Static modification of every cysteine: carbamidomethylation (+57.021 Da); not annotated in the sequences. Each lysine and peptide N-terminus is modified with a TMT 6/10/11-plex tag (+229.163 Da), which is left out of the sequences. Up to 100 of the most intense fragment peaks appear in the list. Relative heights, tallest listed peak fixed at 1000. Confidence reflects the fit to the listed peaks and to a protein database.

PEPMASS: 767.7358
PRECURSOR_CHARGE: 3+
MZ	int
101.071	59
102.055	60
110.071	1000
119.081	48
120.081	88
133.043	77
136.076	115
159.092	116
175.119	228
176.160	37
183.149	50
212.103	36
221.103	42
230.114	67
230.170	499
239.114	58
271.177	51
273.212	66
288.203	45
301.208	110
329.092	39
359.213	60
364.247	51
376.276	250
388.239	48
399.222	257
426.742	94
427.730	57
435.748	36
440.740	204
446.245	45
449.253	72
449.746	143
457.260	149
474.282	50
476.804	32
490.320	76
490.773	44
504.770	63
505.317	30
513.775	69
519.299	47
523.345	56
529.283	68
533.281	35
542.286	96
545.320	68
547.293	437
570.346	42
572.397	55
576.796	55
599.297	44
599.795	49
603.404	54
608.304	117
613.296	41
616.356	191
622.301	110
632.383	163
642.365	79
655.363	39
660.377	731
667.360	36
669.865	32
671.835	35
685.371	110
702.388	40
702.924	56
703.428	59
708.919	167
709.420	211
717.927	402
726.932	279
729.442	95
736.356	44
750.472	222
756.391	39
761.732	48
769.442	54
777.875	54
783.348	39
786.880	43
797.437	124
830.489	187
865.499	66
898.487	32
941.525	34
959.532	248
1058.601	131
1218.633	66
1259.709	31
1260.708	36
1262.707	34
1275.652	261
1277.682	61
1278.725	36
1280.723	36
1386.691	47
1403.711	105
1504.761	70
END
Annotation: 175.119 = y1 +R | 288.203 = y2 +L | 474.282 = y3 +W | 545.320 = y4 +A | 616.356 = y5 +A | 729.442 = y6 +I | 830.489 = y7 +T | 959.532 = y8 +E | 1058.601 = y9 +V | 1218.633 = y10 +C | 1275.652 = y11 +G | 1403.711 = y12 +Q | 1504.761 = y13 +T | 359.213 = b1 +E | 446.245 = b2 +S | 547.293 = b3 +T | 660.377 = b4 +I | 797.437 = b5 +H | 399.222 = b5(2+) | 898.487 = b6 +T | 449.746 = b6(2+) | 513.775 = b7(2+) +Q | 542.286 = b8(2+) +G | 622.301 = b9(2+) +C | 671.835 = b10(2+) +V | 736.356 = b11(2+) +E | 786.880 = b12(2+) +T | 271.177 = y2-NH3 | 457.260 = y3-NH3 | 941.525 = y8-H2O | 1386.691 = y12-NH3 | 529.283 = b3-H2O | 642.365 = b4-H2O | 440.740 = b6-H2O(2+) | 504.770 = b7-H2O(2+) | 533.281 = b8-H2O(2+) | 613.296 = b9-H2O(2+) | 777.875 = b12-H2O(2+) | 519.299 = a3 | 632.383 = a4 | 769.442 = a5 | 761.732 = parent-H2O(3+) | 212.103 = int TQ-H2O | 221.103 = int HT-H2O | 230.114 = int TQ | 239.114 = int HT | 101.071 = Imm-Q | 102.055 = Imm-E | 110.071 = Imm-H | 133.043 = Imm-C(cam) | 159.092 = Imm-W | 230.170 = intact tag
Hits:
1. ESTIHTQGCVETIAAWLR	99%
Monoisotopic mass: 2300.1786 Da
Precursor error: +3.0 ppm
Cleavages seen: 17 of 17
Measured neutral mass: 2300.186 Da
Residues whose order the peaks leave open: none

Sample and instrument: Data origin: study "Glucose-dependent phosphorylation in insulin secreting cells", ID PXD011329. The sample was taken from Rattus norvegicus. Sample details: strain: INS-1E; material: cell lysate; medium: Krebs-Ringer bicarbonate HEPES buffer; extract: TiO2 phosphopeptide-enriched; multiplexed conditions: high glucose 16.7 mM and low glucose 2.5 mM at 5, 30 and 60 min. Proteolytic enzyme: trypsin. Instrument: LTQ Orbitrap Elite.